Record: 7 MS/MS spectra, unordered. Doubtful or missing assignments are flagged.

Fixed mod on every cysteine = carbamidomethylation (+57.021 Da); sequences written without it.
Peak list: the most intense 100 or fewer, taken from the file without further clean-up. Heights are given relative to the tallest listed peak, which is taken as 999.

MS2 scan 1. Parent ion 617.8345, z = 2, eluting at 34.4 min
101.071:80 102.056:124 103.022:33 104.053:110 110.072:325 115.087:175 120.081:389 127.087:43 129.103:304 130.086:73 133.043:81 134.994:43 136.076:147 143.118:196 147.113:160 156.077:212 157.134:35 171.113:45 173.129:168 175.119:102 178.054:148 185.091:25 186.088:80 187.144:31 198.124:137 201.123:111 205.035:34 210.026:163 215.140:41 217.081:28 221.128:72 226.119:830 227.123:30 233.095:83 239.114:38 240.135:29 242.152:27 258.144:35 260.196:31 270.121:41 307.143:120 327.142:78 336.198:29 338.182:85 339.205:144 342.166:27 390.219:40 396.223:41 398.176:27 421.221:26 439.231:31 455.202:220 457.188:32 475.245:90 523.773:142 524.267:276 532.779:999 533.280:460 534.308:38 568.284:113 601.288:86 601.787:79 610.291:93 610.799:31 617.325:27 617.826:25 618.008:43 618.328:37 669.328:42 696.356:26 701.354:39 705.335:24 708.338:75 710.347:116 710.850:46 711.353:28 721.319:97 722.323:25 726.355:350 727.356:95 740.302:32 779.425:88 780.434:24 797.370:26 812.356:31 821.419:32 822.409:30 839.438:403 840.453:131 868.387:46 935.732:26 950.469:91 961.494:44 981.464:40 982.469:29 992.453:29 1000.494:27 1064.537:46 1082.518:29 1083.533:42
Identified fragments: 156.077 -> y1, 270.121 -> y2, 327.142 -> y3, 398.176 -> y4, 455.202 -> y5, 568.284 -> y6, 669.328 -> y7, 726.355 -> y8, 839.438 -> y9, 1064.537 -> y11, 532.779 -> y11++, 171.113 -> b2, 396.223 -> b4, 708.338 -> y8-H2O, 821.419 -> y9-H2O, 822.409 -> y9-NH3, 950.469 -> y10-NH3, 475.245 -> y10-H2O++, 523.773 -> y11-H2O++, 524.267 -> y11-NH3++, 143.118 -> a2, 186.088 -> int(GAG), 242.152 -> int(LGA), 339.205 -> int(LPQ), 101.071 -> immonium Q, 110.072 -> immonium H, 533.280 -> y11++ isotope, 727.356 -> y8 isotope
Best candidate: GLPQLGTLGAGNH
Chance of being right: 0.99
Runners-up: none in contention
Precursor error: +6.4 ppm
Precursor neutral mass: 1233.654 Da

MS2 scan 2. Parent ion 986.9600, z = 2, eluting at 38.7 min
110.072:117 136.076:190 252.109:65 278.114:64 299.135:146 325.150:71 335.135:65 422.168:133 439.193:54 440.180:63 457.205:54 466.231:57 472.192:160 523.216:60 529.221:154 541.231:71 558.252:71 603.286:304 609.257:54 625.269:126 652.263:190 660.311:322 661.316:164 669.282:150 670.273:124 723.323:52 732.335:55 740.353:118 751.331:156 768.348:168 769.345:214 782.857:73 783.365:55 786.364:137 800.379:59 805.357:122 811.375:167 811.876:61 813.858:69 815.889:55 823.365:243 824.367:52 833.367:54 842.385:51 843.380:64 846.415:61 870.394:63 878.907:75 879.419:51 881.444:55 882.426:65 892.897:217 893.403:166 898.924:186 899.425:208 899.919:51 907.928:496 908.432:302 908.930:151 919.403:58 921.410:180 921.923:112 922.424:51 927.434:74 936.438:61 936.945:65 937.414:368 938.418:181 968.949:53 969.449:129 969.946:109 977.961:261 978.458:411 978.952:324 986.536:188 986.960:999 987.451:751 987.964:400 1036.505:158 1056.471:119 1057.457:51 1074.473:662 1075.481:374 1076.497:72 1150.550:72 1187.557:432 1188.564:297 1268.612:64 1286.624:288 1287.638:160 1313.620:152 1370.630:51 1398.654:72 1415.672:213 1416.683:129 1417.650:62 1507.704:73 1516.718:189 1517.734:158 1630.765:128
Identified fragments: 466.231 -> y5, 603.286 -> y6, 660.311 -> y7, 823.365 -> y8, 937.414 -> y9, 1074.473 -> y10, 1187.557 -> y11, 1286.624 -> y12, 1415.672 -> y13, 1516.718 -> y14, 1630.765 -> y15, 815.889 -> y15++, 907.928 -> y17++, 936.438 -> y18++, 457.205 -> b5, 558.252 -> b6, 786.364 -> b8, 1036.505 -> b10, 1150.550 -> b11, 1313.620 -> b12, 1370.630 -> b13, 1507.704 -> b14, 782.857 -> b15++, 811.375 -> b16++, 892.897 -> b17++, 921.410 -> b18++, 1057.457 -> y10-NH3, 529.221 -> y10-NH3++, 1398.654 -> y13-NH3, 898.924 -> y17-H2O++, 927.434 -> y18-H2O++, 325.150 -> b4-H2O, 439.193 -> b5-H2O, 440.180 -> b5-NH3, 541.231 -> b6-NH3, 669.282 -> b7-H2O, 670.273 -> b7-NH3, 768.348 -> b8-H2O, 769.345 -> b8-NH3, 881.444 -> b9-H2O, 882.426 -> b9-NH3, 977.961 -> p-H2O++, 978.458 -> p-NH3++, 986.960 -> p++, 252.109 -> int(HN), 278.114 -> int(NY), 299.135 -> int(PSN), 335.135 -> int(NYG), 472.192 -> int(HNYG), 110.072 -> immonium H, 136.076 -> immonium Y, 661.316 -> y7 isotope, 783.365 -> b15++ isotope, 811.876 -> b16++ isotope, 824.367 -> y8 isotope, 893.403 -> b17++ isotope, 899.425 -> y17-H2O++ isotope, 899.919 -> y17-H2O++ 2nd isotope, 908.432 -> y17++ isotope, 908.930 -> y17++ 2nd isotope, 936.945 -> y18++ isotope, 938.418 -> y9 isotope, 978.952 -> p-NH3++ isotope, 1075.481 -> y10 isotope, 1188.564 -> y11 isotope, 1287.638 -> y12 isotope, 1416.683 -> y13 isotope, 1517.734 -> y14 isotope
Best candidate: TGPSNTEVIHNYGHGGYGL
Chance of being right: 0.99
Runners-up: none in contention
Precursor error: -1.0 ppm
Precursor neutral mass: 1971.905 Da

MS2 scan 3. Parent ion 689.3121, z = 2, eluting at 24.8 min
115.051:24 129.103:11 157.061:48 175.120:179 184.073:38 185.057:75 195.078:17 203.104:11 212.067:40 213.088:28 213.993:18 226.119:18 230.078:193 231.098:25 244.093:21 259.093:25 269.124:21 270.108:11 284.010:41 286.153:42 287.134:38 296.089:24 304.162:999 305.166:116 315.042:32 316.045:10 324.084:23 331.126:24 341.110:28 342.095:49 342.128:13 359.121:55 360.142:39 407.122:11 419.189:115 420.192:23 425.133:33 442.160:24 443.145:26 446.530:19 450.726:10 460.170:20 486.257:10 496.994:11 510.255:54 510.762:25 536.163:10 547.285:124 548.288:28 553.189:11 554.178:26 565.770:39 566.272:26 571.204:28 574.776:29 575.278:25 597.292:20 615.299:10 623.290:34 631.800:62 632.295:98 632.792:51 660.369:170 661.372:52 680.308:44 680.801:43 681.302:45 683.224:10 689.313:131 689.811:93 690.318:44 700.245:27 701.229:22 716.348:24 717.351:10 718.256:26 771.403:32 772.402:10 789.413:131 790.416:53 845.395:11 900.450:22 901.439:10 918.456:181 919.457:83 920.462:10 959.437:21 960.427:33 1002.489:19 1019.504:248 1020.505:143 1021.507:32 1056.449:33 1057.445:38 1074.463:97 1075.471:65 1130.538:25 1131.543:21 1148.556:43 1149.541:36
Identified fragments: 175.120 -> y1, 304.162 -> y2, 419.189 -> y3, 547.285 -> y4, 660.369 -> y5, 789.413 -> y6, 918.456 -> y7, 1019.504 -> y8, 510.255 -> y8++, 1148.556 -> y9, 574.776 -> y9++, 631.800 -> y10++, 230.078 -> b2, 359.121 -> b3, 460.170 -> b4, 718.256 -> b6, 959.437 -> b8, 1074.463 -> b9, 286.153 -> y2-H2O, 287.134 -> y2-NH3, 771.403 -> y6-H2O, 900.450 -> y7-H2O, 450.726 -> y7-H2O++, 1130.538 -> y9-H2O, 565.770 -> y9-H2O++, 623.290 -> y10-NH3++, 212.067 -> b2-H2O, 341.110 -> b3-H2O, 342.095 -> b3-NH3, 442.160 -> b4-H2O, 443.145 -> b4-NH3, 571.204 -> b5-H2O, 700.245 -> b6-H2O, 701.229 -> b6-NH3, 1056.449 -> b9-H2O, 1057.445 -> b9-NH3, 331.126 -> a3, 680.308 -> p-H2O++, 680.801 -> p-NH3++, 689.313 -> p++, 203.104 -> int(ET-CO), 213.088 -> int(ET-H2O), 231.098 -> int(ET), 244.093 -> int(NE), 259.093 -> int(EE), 342.128 -> int(ETE-H2O), 360.142 -> int(ETE), 486.257 -> int(EIKD), 305.166 -> y2 isotope, 420.192 -> y3 isotope, 510.762 -> y8++ isotope, 548.288 -> y4 isotope, 566.272 -> y9-H2O++ isotope, 575.278 -> y9++ isotope, 661.372 -> y5 isotope, 681.302 -> p-NH3++ isotope, 689.811 -> p++ isotope, 690.318 -> p++ 2nd isotope, 772.402 -> y6-H2O isotope, 790.416 -> y6 isotope, 919.457 -> y7 isotope, 920.462 -> y7 2nd isotope, 1020.505 -> y8 isotope, 1021.507 -> y8 2nd isotope, 1075.471 -> b9 isotope, 1131.543 -> y9-H2O isotope
Best candidate: N(+0.98)NETEEIKDER
Chance of being right: 0.60
Runners-up: NN(+0.98)ETEEIKDER (0.40)
Precursor neutral mass: 1376.610 Da

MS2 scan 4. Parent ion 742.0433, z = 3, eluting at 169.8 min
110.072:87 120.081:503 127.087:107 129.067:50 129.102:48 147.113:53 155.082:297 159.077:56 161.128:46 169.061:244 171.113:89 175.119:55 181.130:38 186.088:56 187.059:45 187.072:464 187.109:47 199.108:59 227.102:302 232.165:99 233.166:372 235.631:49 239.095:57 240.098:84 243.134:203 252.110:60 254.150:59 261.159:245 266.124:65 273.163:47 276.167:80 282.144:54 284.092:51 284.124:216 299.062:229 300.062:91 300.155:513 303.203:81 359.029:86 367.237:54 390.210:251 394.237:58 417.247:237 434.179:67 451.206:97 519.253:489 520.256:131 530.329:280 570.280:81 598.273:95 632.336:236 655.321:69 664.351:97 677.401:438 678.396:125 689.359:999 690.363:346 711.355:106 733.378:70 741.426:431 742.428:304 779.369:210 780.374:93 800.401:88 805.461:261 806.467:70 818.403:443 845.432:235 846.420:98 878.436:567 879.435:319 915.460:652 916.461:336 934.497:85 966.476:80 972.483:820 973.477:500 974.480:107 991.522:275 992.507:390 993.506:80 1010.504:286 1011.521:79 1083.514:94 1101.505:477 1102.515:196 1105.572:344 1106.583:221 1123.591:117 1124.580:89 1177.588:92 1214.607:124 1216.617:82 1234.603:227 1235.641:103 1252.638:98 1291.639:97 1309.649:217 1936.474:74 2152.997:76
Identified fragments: 175.119 -> y1, 276.167 -> y2, 390.210 -> y3, 519.253 -> y4, 632.336 -> y5, 689.359 -> y6, 818.403 -> y7, 915.460 -> y8, 972.483 -> y9, 1101.505 -> y10, 1214.607 -> y11, 187.072 -> b2, 300.155 -> b3, 1010.504 -> b9, 1123.591 -> b10, 1252.638 -> b11, 1309.649 -> b12, 800.401 -> y7-H2O, 1083.514 -> y10-H2O, 169.061 -> b2-H2O, 282.144 -> b3-H2O, 845.432 -> b8-H2O, 846.420 -> b8-NH3, 992.507 -> b9-H2O, 1105.572 -> b10-H2O, 1291.639 -> b12-H2O, 159.077 -> a2, 127.087 -> int(GP-CO), 155.082 -> int(GP), 171.113 -> int(GI), 186.088 -> int(GQ), 199.108 -> int(PE-CO), 227.102 -> int(PE), 233.166 -> int(FL-CO), 243.134 -> int(LE), 261.159 -> int(FL), 266.124 -> int(QH), 284.124 -> int(EGP), 451.206 -> int(GQHQ), 110.072 -> immonium H, 120.081 -> immonium F, 520.256 -> y4 isotope, 690.363 -> y6 isotope, 916.461 -> y8 isotope, 993.506 -> b9-H2O isotope, 1102.515 -> y10 isotope, 1106.583 -> b10-H2O isotope
Best candidate: EGILGQHQFLEGPEGIENTR
Chance of being right: 0.90
Runners-up: none in contention
Precursor error: +7.2 ppm
Precursor neutral mass: 2223.108 Da

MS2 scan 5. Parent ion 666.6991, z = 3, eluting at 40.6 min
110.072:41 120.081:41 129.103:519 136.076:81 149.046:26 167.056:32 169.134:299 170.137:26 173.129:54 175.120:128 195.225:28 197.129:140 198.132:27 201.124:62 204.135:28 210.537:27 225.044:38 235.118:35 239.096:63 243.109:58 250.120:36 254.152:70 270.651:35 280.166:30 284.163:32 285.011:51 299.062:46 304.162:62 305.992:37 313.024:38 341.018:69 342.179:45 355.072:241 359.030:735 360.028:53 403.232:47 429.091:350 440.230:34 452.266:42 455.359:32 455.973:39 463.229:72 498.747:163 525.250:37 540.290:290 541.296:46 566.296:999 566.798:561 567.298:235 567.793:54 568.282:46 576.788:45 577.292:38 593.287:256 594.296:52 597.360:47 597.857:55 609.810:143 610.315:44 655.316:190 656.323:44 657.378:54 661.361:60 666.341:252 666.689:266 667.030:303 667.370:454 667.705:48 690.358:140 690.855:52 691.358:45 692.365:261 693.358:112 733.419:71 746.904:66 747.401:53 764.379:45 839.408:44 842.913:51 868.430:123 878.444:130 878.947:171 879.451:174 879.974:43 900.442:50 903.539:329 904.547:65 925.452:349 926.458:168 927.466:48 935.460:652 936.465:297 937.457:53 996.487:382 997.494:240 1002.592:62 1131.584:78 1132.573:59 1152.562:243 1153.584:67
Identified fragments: 175.120 -> y1, 304.162 -> y2, 403.232 -> y3, 540.290 -> y4, 270.651 -> y4++, 655.316 -> y5, 868.430 -> y7, 925.452 -> y8, 463.229 -> y8++, 996.487 -> y9, 498.747 -> y9++, 1152.562 -> y11, 576.788 -> y11++, 690.358 -> y14++, 746.904 -> y15++, 878.947 -> y17++, 733.419 -> b7, 903.539 -> b9, 452.266 -> b9++, 1002.592 -> b10, 568.282 -> y11-NH3++, 243.109 -> int(AGN), 342.179 -> int(VAGN), 110.072 -> immonium H, 136.076 -> immonium Y, 541.296 -> y4 isotope, 577.292 -> y11++ isotope, 656.323 -> y5 isotope, 690.855 -> y14++ isotope, 691.358 -> y14++ 2nd isotope, 747.401 -> y15++ isotope, 879.451 -> y17++ isotope, 904.547 -> b9 isotope, 926.458 -> y8 isotope, 927.466 -> y8 2nd isotope, 997.494 -> y9 isotope
Best candidate: KIYTLGGLGVAGNVDHVER
Chance of being right: 0.99
Runners-up: none in contention
Precursor error: +3.0 ppm
Precursor neutral mass: 1997.075 Da

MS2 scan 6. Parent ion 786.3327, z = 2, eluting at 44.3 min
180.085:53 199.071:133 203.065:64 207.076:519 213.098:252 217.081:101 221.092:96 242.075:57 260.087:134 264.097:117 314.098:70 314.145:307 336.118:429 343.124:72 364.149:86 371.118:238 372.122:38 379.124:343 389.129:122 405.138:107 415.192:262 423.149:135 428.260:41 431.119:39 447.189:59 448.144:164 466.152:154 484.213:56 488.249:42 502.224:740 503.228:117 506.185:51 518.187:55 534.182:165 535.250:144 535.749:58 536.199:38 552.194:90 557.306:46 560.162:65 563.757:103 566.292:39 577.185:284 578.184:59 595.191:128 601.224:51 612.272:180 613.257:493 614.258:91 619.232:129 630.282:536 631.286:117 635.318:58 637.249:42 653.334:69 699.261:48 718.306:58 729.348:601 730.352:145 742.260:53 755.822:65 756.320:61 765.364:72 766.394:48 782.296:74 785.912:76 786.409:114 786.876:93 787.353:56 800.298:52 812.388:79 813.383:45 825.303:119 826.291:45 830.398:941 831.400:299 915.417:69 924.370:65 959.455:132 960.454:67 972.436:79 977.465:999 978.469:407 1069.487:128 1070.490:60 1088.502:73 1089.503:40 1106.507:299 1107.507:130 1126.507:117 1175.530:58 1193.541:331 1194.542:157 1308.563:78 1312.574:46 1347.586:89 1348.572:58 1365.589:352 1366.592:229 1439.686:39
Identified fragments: 213.098 -> y2, 314.145 -> y3, 415.192 -> y4, 502.224 -> y5, 630.282 -> y6, 729.348 -> y7, 830.398 -> y8, 977.465 -> y9, 1106.507 -> y10, 1193.541 -> y11, 1308.563 -> y12, 1365.589 -> y13, 207.076 -> b1, 264.097 -> b2, 379.124 -> b3, 466.152 -> b4, 742.260 -> b6, 484.213 -> y5-H2O, 612.272 -> y6-H2O, 613.257 -> y6-NH3, 812.388 -> y8-H2O, 959.455 -> y9-H2O, 1088.502 -> y10-H2O, 1175.530 -> y11-H2O, 1347.586 -> y13-H2O, 1348.572 -> y13-NH3, 448.144 -> b4-H2O, 577.185 -> b5-H2O, 825.303 -> b7-H2O, 924.370 -> b8-H2O, 199.071 -> int(SE-H2O), 203.065 -> int(DS), 217.081 -> int(SE), 242.075 -> int(GDS-H2O), 260.087 -> int(GDS), 364.149 -> int(SEF), 389.129 -> int(GDSE), 503.228 -> y5 isotope, 578.184 -> b5-H2O isotope, 614.258 -> y6-NH3 isotope, 631.286 -> y6 isotope, 730.352 -> y7 isotope, 831.400 -> y8 isotope, 960.454 -> y9-H2O isotope, 978.469 -> y9 isotope, 1089.503 -> y10-H2O isotope, 1107.507 -> y10 isotope, 1194.542 -> y11 isotope, 1366.592 -> y13 isotope
Best candidate: (+43.01)-YGDSEFTVQSTTGH
Chance of being right: 0.99
Runners-up: none in contention
Precursor error: -1.7 ppm
Precursor neutral mass: 1570.651 Da

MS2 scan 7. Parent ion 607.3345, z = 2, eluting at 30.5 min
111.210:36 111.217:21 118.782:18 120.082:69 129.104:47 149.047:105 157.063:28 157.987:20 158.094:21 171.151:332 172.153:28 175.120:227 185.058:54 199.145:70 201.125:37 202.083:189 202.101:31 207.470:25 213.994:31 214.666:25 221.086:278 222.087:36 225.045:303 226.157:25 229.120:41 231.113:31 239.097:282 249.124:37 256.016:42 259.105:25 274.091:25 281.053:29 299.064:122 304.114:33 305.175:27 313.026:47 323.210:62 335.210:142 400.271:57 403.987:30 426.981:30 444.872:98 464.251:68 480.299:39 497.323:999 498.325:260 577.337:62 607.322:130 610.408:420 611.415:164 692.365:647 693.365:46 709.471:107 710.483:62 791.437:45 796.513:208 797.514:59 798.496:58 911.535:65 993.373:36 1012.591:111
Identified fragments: 175.120 -> y1, 400.271 -> y3, 497.323 -> y4, 610.408 -> y5, 709.471 -> y6, 796.513 -> y7, 911.535 -> y8, 1012.591 -> y9, 202.083 -> b2, 158.094 -> y1-NH3, 480.299 -> y4-NH3, 185.058 -> b2-NH3, 226.157 -> int(PK), 304.114 -> int(TDS), 323.210 -> int(PPK), 498.325 -> y4 isotope, 611.415 -> y5 isotope, 797.514 -> y7 isotope
Best candidate: SNTDSVLPPKR
Chance of being right: 0.99
Runners-up: none in contention
Precursor error: +6.7 ppm
Precursor neutral mass: 1212.654 Da

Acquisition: The sample analysed here came from Homo sapiens. Fragmentation type: HCD.